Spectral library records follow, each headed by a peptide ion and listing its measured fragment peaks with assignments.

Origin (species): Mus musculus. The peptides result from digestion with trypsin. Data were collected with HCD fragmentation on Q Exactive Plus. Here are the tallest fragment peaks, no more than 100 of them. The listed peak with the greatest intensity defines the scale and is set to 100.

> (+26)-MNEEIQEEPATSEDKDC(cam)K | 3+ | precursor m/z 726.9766
158.063	5	b1+
165.101	3	?
169.097	11	internal-PA
171.076	6	?
175.119	19	?
181.060	4	?
198.085	4	?
213.087	3	?
215.138	3	?
225.124	3	?
229.064	3	?
230.113	3	internal-QE-CO
231.097	5	internal-EE-CO
240.097	6	internal-QE-H2O
240.135	3	?
241.080	27	internal-EE-H2O
242.149	19	internal-IQ
244.111	13	a2+
252.132	3	internal-PAT-H2O
258.108	21	internal-QE
259.092	21	internal-EE
270.145	3	internal-PAT
272.106	48	b2+
287.897	3	?
289.159	3	?
304.165	4	?
307.142	60	y2+
352.112	4	?
355.102	3	?
368.228	12	?
369.138	12	internal-QEE-H2O
370.124	3	?
371.192	6	internal-EIQ
372.173	3	internal-EEI
381.177	4	?
384.119	5	b3-NH3+
385.255	21	?
387.150	16	internal-QEE
400.140	3	?
401.147	40	b3+
415.216	3	?
422.169	10	y3+
462.235	4	?
485.169	19	?
500.239	4	?
501.313	5	?
502.195	4	a4+
513.163	25	b4-NH3+
529.230	3	?
530.191	100	b4+
532.185	5	?
550.263	15	y4+
575.754	18	y10++
588.346	14	?
601.247	5	internal-PATSED
614.282	3	?
615.279	11	a5+
617.269	3	?
625.258	3	b5-H2O+
626.252	5	b5-NH3+
631.278	4	?
643.272	35	b5+
665.292	18	y5+
717.386	12	?
718.370	6	?
729.338	5	?
760.312	3	y13-NH3++
771.331	11	b6+
777.428	4	?
794.334	6	y6+
818.431	16	?
826.355	5	?
844.367	19	?
881.364	25	y7+
893.395	5	?
900.368	6	b7+
901.385	4	?
955.401	3	?
982.408	37	y8+
984.405	4	?
987.441	3	?
1010.526	7	?
1053.450	16	y9+
1116.486	4	?
1132.497	6	y10-H2O+
1133.479	4	y10-NH3+
1150.505	96	y10+
1153.484	4	?
1279.567	12	?
1408.592	15	y12+
Chance of being right: 0.90

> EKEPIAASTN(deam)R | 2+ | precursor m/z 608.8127
84.045	2	immonium E-H2O
84.081	8	immonium K-NH3
86.096	4	immonium L/I
92.271	1	?
95.825	2	?
97.447	4	?
101.071	2	?
102.055	1	a1+
110.071	19	?
110.164	4	?
129.094	1	?
129.102	21	?
130.086	1	?
136.075	6	?
138.065	1	?
147.112	5	?
152.081	4	?
155.080	1	?
158.091	4	y1-NH3+
166.060	6	?
167.092	5	?
175.119	22	y1+
179.091	5	?
180.076	2	?
183.148	4	?
195.088	6	?
195.112	2	?
197.103	13	?
207.086	4	?
208.071	15	?
213.123	1	?
222.122	2	?
225.098	100	?
227.101	4	?
240.134	16	b2-H2O+
249.097	2	?
258.108	1	?
258.145	7	b2+
267.107	4	?
272.133	2	y2-H2O+
272.170	2	?
286.138	4	?
287.133	1	?
304.163	6	?
305.161	2	?
306.158	15	?
315.201	1	?
318.119	1	?
323.171	1	?
336.128	5	?
349.119	1	?
351.162	4	?
354.100	1	?
354.140	28	?
366.135	3	?
369.176	8	b3-H2O+
387.187	15	b3+
398.164	1	?
425.175	7	?
435.199	4	?
442.203	1	?
478.221	1	y4+
494.305	2	?
545.302	3	?
549.258	4	y5+
553.233	5	?
557.267	1	?
563.260	7	?
564.769	7	?
581.754	2	?
599.779	1	?
619.312	3	?
620.302	9	y6+
652.303	1	?
653.298	3	?
662.325	7	?
664.323	4	?
733.384	3	y7+
773.360	2	?
790.385	7	?
791.387	13	?
802.395	1	?
810.127	1	?
829.450	12	?
830.435	32	y8+
845.401	1	?
861.421	16	?
862.270	1	?
862.425	43	?
903.449	1	?
910.402	2	?
931.435	4	?
941.446	2	?
958.483	2	?
959.487	8	y9+
960.474	2	?
973.447	7	?
974.434	4	?
990.466	16	?
991.468	69	?
Chance of being right: 0.90

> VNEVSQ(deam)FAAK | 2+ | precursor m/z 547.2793
84.045	9	immonium E-H2O
84.081	27	immonium K-NH3
86.097	36	?
87.056	7	immonium N
88.040	5	?
97.442	3	?
97.448	2	?
101.071	8	?
102.055	12	immonium E
104.053	3	?
105.066	9	?
110.071	24	?
117.102	4	?
120.081	24	immonium F
127.086	5	?
128.107	3	?
129.102	27	y1-H2O+
130.086	21	y1-NH3+
136.075	4	?
140.070	2	?
147.113	35	y1+
168.065	4	?
169.097	22	internal-VS-H2O
173.127	7	?
175.119	6	?
183.112	6	?
185.091	4	?
185.164	7	?
186.123	12	a2+
187.107	2	internal-VS
197.091	30	b2-NH3+
199.071	6	internal-SQ(deam)-H2O
200.138	4	y2-H2O+
201.122	10	y2-NH3+
203.103	20	?
203.120	3	?
209.163	3	?
214.118	60	b2+
216.098	12	internal-NE-CO
217.081	8	internal-SQ(deam)
218.150	25	y2+
219.111	2	internal-FA
226.082	8	internal-NE-H2O
229.118	4	internal-EV
231.097	18	?
240.134	2	?
242.148	3	?
244.092	28	internal-NE
246.180	8	?
248.070	7	?
251.150	2	?
253.092	5	?
258.144	6	?
260.196	2	?
270.143	3	?
275.170	2	?
280.128	2	?
289.187	23	y3+
298.139	16	?
302.097	10	?
315.165	5	a3+
325.149	5	b3-H2O+
326.134	21	b3-NH3+
329.183	2	?
343.160	43	b3+
364.149	17	internal-SQ(deam)F
379.197	15	?
388.252	2	?
397.208	31	?
417.177	5	?
435.186	11	internal-SQ(deam)FA
436.254	28	y4+
479.733	4	?
488.213	4	?
503.280	4	?
506.224	7	?
513.277	10	?
529.274	3	?
538.768	5	p-NH3++
563.292	4	?
565.297	10	y5+
584.348	8	?
612.348	10	?
632.319	5	?
634.312	2	y6-H2O+
652.328	100	y6+
682.834	3	?
728.326	2	?
733.370	8	?
751.397	50	y7+
759.409	4	?
763.360	8	?
776.444	2	?
846.446	6	?
862.434	15	y8-H2O+
880.439	37	y8+
892.469	3	?
977.445	6	?
994.483	23	y9+
1016.523	3	?
Chance of being right: 0.99

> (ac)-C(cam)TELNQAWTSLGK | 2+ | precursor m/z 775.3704
110.071	16	?
120.081	21	?
129.102	38	y1-H2O+
130.065	6	?
130.086	15	y1-NH3+
133.043	6	immonium C(cam)
136.076	29	?
147.113	36	y1+
157.043	4	?
158.027	5	?
159.092	14	immonium W
167.082	22	?
169.134	4	?
171.076	6	?
175.054	54	a1+
175.119	11	?
177.066	26	?
185.092	17	?
185.129	4	?
186.123	16	y2-H2O+
195.076	49	?
197.128	12	?
201.123	19	internal-SL
203.103	5	internal-TE-CO
204.134	81	y2+
213.069	5	?
213.087	53	internal-TE-H2O
215.137	11	?
216.098	5	?
223.106	11	?
225.124	4	?
231.097	11	internal-TE
241.063	7	?
243.056	5	?
243.109	16	internal-NQ
251.103	5	?
258.090	19	?
268.075	35	?
276.101	15	a2+
286.085	62	b2-H2O+
304.096	30	b2+
314.145	12	internal-NQA
317.219	29	y3+
328.142	6	?
339.165	4	?
356.139	5	?
359.193	4	internal-TSLG
369.121	5	?
387.133	5	?
389.112	5	?
397.115	33	?
398.169	5	?
404.251	60	y4+
405.145	6	a3+
415.128	51	b3-H2O+
433.139	100	b3+
484.198	13	?
487.287	5	y5-H2O+
500.223	5	internal-NQAW
505.230	5	?
505.298	81	y5+
518.228	12	a4+
525.216	4	?
538.261	5	?
546.221	22	b4+
597.299	4	?
624.286	6	?
660.257	5	b5+
673.364	6	y6-H2O+
689.346	5	?
691.377	75	y6+
725.339	4	?
762.415	58	y7+
787.350	5	?
788.325	20	b6+
801.434	7	?
841.354	13	b7-H2O+
842.337	14	b7-NH3+
859.367	22	b7+
860.354	5	?
873.447	20	y8-NH3+
890.480	39	y8+
902.526	4	?
903.492	7	?
987.493	12	y9-NH3+
988.468	6	?
1004.515	75	y9+
1015.489	4	?
1049.539	4	?
1066.554	5	?
1100.567	7	y10-NH3+
1117.601	48	y10+
1146.500	5	b9+
1194.605	6	?
1228.642	5	y11-H2O+
1229.624	11	y11-NH3+
1246.649	38	y11+
1298.664	5	?
1347.685	5	y12+
1348.709	7	?
Chance of being right: 0.90

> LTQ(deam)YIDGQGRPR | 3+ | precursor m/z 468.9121
101.071	7	immonium Q
102.055	17	?
110.071	13	?
112.087	5	immonium R-NH3
120.081	30	?
125.107	8	?
128.107	22	?
129.066	3	?
129.102	21	?
130.086	7	?
136.076	44	immonium Y
142.122	28	?
147.113	9	?
152.107	15	?
155.081	4	?
155.117	5	?
157.097	3	?
158.092	3	y1-NH3+
159.076	4	?
159.112	3	?
169.133	8	?
173.128	8	?
175.119	20	y1+
177.101	3	?
185.091	4	?
185.164	9	?
187.071	6	?
187.144	42	a2+
197.128	25	b2-H2O+
199.180	3	?
201.123	4	internal-ID-CO
203.102	14	internal-TQ(deam)-CO
213.086	7	internal-TQ(deam)-H2O
213.159	3	?
215.139	21	b2+
217.081	3	?
225.122	3	?
226.118	3	?
229.118	3	internal-ID
231.097	17	internal-TQ(deam)
241.081	3	?
245.076	3	?
247.107	6	?
249.159	23	internal-YI-CO
255.144	3	y2-NH3+
258.107	3	?
261.155	3	?
265.118	18	internal-Q(deam)Y-CO
272.171	21	y2+
275.101	3	?
277.155	5	internal-YI
284.157	4	?
293.113	9	internal-Q(deam)Y
326.170	8	b3-H2O+
335.690	100	y6++
338.180	4	?
358.212	7	?
392.181	3	internal-YID
393.203	20	y7++
394.160	7	internal-TQ(deam)Y
399.207	3	internal-GQGR
449.745	24	y8++
475.239	4	?
485.293	5	y4+
514.274	4	?
528.777	4	?
531.276	53	y9++
537.764	3	?
562.271	12	?
577.314	9	?
580.305	4	?
586.793	15	y10-H2O++
595.798	57	y10++
625.826	3	?
629.295	4	?
633.309	9	?
637.318	6	y11-H2O++
637.812	3	y11-NH3++
646.321	45	y11++
651.312	7	?
653.348	12	y6-NH3+
654.343	3	?
662.345	20	?
670.375	13	y6+
725.353	5	?
732.355	3	?
734.355	9	?
735.369	7	?
743.374	3	?
767.388	3	y7-H2O+
768.375	23	y7-NH3+
785.400	9	y7+
789.375	4	?
790.381	5	?
807.394	3	?
822.405	5	?
825.409	6	?
863.400	5	?
881.454	8	y8-NH3+
898.478	3	y8+
Chance of being right: 0.99